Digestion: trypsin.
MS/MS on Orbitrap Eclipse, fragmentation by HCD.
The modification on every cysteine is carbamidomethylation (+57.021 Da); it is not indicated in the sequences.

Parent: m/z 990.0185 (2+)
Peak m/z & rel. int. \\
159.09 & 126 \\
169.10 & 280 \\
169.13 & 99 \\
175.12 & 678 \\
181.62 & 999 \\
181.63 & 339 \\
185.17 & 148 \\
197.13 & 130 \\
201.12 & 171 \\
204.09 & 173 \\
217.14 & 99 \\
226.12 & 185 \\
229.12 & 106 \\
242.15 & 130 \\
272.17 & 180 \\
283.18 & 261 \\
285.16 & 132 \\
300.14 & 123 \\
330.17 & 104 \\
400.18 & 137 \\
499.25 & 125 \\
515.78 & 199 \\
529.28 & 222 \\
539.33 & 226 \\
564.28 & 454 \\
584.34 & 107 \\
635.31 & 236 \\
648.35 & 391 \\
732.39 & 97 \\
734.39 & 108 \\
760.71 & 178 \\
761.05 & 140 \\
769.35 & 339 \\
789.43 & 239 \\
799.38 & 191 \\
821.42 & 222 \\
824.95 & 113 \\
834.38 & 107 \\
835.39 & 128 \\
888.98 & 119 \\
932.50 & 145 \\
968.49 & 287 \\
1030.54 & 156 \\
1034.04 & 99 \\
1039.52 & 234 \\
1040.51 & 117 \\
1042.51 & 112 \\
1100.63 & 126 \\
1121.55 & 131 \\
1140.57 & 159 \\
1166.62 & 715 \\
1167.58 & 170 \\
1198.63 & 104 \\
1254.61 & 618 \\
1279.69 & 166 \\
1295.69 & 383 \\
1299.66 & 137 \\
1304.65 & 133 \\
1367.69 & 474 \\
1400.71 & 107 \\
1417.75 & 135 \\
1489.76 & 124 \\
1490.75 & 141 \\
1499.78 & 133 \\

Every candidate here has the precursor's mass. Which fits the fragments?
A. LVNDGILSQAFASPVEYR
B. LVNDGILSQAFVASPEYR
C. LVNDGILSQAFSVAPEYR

C.

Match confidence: very strong, 99%
Fragment annotation: 175.12 y1 | 564.28 y4 | 635.31 y5 | 734.39 y6 | 821.42 y7 | 968.49 y8 | 1039.52 y9 | 1167.58 y10 | 1254.61 y11 | 1367.69 y12 | 499.25 b5 | 185.17 a2 | 400.18 internal NDGI